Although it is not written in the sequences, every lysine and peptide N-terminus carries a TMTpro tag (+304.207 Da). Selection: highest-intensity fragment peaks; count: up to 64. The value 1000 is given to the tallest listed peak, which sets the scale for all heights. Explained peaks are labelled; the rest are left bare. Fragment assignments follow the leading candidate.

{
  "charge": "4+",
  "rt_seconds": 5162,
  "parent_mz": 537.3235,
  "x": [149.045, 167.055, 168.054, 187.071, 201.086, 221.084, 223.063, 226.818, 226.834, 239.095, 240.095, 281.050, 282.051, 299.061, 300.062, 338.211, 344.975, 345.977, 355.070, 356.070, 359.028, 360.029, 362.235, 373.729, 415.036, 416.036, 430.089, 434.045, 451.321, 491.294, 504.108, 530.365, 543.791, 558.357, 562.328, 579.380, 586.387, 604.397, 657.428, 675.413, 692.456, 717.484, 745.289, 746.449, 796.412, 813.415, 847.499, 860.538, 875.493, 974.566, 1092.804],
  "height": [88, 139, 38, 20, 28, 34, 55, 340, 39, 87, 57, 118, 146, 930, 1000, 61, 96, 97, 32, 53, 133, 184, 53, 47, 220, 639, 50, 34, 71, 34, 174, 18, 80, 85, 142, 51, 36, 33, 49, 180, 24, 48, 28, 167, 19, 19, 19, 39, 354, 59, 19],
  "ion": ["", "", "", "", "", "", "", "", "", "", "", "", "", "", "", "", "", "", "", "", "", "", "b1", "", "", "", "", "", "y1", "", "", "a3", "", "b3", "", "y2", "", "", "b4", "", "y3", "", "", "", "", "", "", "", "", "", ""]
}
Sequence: GPVVDENALIAALQK
Estimated confidence: 0.90
Next best: none found
Calculated mass: 2145.2654 Da; Residues the ladder does not order: P2-V3, D5-A12

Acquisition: Proteins were proteolysed with trypsin. Acquired on Orbitrap Fusion Lumos.